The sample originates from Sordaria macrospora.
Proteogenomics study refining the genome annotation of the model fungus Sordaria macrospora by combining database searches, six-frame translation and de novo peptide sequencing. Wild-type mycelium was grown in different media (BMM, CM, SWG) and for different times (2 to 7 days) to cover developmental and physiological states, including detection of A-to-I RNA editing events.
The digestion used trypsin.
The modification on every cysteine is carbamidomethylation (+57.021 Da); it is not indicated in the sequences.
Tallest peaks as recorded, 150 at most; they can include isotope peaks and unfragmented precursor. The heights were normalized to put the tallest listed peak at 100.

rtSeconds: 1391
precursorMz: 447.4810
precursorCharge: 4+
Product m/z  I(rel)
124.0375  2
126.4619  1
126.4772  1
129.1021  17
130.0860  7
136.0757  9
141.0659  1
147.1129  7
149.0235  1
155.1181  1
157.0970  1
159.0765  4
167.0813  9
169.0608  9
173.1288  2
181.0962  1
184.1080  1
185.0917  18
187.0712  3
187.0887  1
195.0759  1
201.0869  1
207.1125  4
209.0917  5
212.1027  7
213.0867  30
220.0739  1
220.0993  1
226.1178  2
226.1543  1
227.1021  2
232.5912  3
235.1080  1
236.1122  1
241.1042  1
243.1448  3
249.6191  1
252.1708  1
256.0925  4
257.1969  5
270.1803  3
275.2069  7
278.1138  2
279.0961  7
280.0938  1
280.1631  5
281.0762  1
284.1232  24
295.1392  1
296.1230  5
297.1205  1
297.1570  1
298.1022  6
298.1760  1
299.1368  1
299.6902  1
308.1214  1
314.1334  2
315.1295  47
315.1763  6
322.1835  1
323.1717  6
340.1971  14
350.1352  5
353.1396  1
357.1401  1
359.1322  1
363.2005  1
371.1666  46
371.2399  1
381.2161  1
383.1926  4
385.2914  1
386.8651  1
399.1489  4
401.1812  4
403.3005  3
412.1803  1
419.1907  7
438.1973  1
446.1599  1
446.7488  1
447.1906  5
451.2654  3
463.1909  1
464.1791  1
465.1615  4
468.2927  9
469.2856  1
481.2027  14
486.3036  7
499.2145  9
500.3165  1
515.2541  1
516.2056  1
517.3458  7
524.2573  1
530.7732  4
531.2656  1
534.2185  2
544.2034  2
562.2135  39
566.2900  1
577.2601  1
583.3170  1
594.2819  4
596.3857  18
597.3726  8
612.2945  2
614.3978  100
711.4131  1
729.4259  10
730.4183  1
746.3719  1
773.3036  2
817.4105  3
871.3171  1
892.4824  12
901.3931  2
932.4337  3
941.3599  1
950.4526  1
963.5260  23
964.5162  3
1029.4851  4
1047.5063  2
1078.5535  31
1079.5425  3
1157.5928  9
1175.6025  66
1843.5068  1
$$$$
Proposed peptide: NAEPSIPDAYDPNKKK 99%
PTMs: none
Theoretical neutral mass: 1785.8897 Da
Share of listed intensity explained: 77%
Backbone bonds with an ion: 13 of 15
Organism: Sordaria macrospora
Measured neutral mass: 1785.895 Da
Marked peaks: y1-H2O = 129.1021 | y1-NH3 = 130.0860 | imm Y = 136.0757 | y1 = 147.1129 | internal-PS-CO = 157.0970 | internal-DA-CO = 159.0765 | internal-PS-H2O = 167.0813 | b2-NH3 = 169.0608 | internal-PN-CO = 184.1080 | internal-PS = 185.0917 | internal-DA = 187.0712 | internal-AE = 201.0869 | internal-AY-CO = 207.1125 | internal-EP-H2O = 209.0917 | internal-PN = 212.1027 | internal-PD = 213.0867 | internal-EP = 227.1021 | internal-AY = 235.1080 | internal-AY 13C = 236.1122 | internal-NK = 243.1448 | y2-H2O = 257.1969 | y2 = 275.2069 | internal-YD = 279.0961 | internal-PSI-H2O = 280.1631 | internal-PDA = 284.1232 | internal-EPS-H2O = 296.1230 | b3-H2O = 297.1205 | b3-NH3 = 298.1022 | internal-PSI = 298.1760 | internal-EPS = 314.1334 | b3 = 315.1295 | internal-PNK = 340.1971 | internal-DAY = 350.1352 | internal-NKK = 371.2399 | y3-H2O = 385.2914 | y3 = 403.3005 | b4 = 412.1803 | internal-PDAY = 447.1906 | internal-DAYD = 465.1615 | internal-PNKK = 468.2927 | b5-H2O = 481.2027 | b5 = 499.2145 | y4-NH3 = 500.3165 | y4 = 517.3458 | y9-H2O++ = 530.7732 | y9-NH3++ = 531.2656 | internal-PDAYD = 562.2135 | b6-H2O = 594.2819 | y5-NH3 = 597.3726 | b6 = 612.2945 | y5 = 614.3978 | y6-H2O = 711.4131 | y6 = 729.4259 | y7 = 892.4824 | y8 = 963.5260 | y9 = 1078.5535 | y10-H2O = 1157.5928 | y10 = 1175.6025